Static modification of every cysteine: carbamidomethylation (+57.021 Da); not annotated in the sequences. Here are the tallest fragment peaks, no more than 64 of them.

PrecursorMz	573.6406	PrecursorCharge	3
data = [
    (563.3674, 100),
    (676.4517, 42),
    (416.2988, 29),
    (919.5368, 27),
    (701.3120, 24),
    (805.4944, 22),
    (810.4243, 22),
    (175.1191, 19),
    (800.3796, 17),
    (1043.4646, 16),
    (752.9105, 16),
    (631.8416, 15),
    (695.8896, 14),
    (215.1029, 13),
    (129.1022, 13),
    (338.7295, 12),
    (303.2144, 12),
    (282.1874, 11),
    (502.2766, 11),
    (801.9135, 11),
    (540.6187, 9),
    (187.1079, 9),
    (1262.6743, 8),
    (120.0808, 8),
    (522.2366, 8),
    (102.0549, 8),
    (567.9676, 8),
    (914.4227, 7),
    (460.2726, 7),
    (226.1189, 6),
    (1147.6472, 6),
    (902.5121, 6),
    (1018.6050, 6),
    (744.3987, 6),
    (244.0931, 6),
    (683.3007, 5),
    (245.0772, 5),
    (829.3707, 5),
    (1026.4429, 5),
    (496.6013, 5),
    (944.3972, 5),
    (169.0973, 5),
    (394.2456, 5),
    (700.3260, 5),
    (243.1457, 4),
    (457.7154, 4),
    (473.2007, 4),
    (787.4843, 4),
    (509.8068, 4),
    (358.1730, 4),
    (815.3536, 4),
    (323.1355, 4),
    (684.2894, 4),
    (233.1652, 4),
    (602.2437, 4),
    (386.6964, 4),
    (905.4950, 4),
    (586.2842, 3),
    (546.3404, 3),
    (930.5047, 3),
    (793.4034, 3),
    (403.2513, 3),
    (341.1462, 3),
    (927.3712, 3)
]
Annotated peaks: {"175.1191": "y1 +R", "303.2144": "y2 +K", "416.2988": "y3 +I", "563.3674": "y4 +F", "282.1874": "y4++", "676.4517": "y5 +L", "338.7295": "y5++", "805.4944": "y6 +E", "403.2513": "y6++", "919.5368": "y7 +N", "460.2726": "y7++", "1018.6050": "y8 +V", "509.8068": "y8++", "1147.6472": "y9 +E", "1262.6743": "y10 +D", "631.8416": "y10++", "695.8896": "y11++ +K", "752.9105": "y12++ +N", "502.2766": "y12+++", "810.4243": "y13++ +D", "540.6187": "y13+++", "215.1029": "b2 +VD", "701.3120": "b6", "800.3796": "b7 +V", "914.4227": "b8 +N", "457.7154": "b8++", "1043.4646": "b9 +E", "522.2366": "b9++", "546.3404": "y4-NH3", "787.4843": "y6-H2O", "394.2456": "y6-H2O++", "902.5121": "y7-NH3", "744.3987": "y12-NH3++", "801.9135": "y13-NH3++", "683.3007": "b6-H2O", "684.2894": "b6-NH3", "1026.4429": "b9-NH3", "187.1079": "a2", "567.9676": "prec-NH3+++", "243.1457": "int NK", "244.0931": "int NE", "245.0772": "int DE", "358.1730": "int DNK", "473.2007": "int DNKD", "102.0549": "immonium E", "120.0808": "immonium F"}
Assignment: VDNKDEVNELFIKR
Probability correct: 0.99
PTMs: none; Chemical formula: C75H123N21O25; Calculated monoisotopic mass: 1717.8999 Da; Explained intensity: 88%; Cleavages seen: 13 of 13; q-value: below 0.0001; Neutral mass: 1717.900 Da

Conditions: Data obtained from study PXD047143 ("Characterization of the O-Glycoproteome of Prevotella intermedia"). Material from Prevotella intermedia ATCC 25611 = DSM 20706 was analysed. Sample details: strain: ATCC 25611. Proteolysis: trypsin. The mass spectrometer was Orbitrap Fusion Lumos.